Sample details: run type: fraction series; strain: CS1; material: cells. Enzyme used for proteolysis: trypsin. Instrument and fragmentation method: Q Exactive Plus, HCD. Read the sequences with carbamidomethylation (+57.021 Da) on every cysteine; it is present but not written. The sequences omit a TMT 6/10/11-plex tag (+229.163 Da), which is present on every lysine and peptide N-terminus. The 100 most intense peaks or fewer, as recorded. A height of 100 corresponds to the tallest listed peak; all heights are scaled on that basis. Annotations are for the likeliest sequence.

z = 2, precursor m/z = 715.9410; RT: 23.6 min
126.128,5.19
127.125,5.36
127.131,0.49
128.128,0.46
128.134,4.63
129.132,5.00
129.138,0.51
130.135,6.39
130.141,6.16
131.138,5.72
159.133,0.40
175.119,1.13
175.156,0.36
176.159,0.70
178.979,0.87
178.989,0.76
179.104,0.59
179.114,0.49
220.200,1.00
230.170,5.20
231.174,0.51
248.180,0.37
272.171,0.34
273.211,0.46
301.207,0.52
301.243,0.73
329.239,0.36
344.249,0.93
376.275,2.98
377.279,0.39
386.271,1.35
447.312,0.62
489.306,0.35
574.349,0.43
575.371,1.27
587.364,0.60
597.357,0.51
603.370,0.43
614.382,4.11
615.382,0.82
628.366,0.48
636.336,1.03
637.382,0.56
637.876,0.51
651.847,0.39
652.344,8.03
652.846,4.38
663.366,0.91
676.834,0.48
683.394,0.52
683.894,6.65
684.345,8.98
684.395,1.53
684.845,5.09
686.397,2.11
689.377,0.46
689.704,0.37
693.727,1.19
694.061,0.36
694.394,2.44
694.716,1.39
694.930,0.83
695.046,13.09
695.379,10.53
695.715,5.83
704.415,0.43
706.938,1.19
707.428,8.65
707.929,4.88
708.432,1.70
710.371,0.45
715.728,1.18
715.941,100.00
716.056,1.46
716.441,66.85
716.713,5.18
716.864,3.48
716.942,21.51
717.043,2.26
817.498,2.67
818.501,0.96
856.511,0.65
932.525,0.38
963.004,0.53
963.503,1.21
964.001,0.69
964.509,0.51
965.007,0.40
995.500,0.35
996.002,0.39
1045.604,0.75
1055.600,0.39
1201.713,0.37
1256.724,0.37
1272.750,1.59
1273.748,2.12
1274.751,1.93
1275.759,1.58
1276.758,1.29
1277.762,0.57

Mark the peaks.
  376.275 y1
  447.312 y2
  575.371 y3
  704.415 y4
  817.498 y5
  932.525 y6
  1045.604 y7
  386.271 b1
  614.382 b3
  856.511 b5
  1055.600 b7
  686.397 y4-18
  597.357 b3-17
  706.938 p-18^2
  707.428 p-17^2
  715.941 p^2
  230.170 cleaved tag
  126.128 reporter ion
  127.125 reporter ion
  127.131 reporter ion
  128.128 reporter ion
  128.134 reporter ion
  129.132 reporter ion
  129.138 reporter ion
  130.135 reporter ion
  130.141 reporter ion
  131.138 reporter ion
  231.174 cleaved tag M+1
  377.279 y1 M+1
  615.382 b3 M+1
  707.929 p-17^2 M+1
  708.432 p-17^2 M+2
  716.441 p^2 M+1
  716.942 p^2 M+2
  818.501 y5 M+1

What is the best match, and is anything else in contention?
- RLDLEQAK, 99%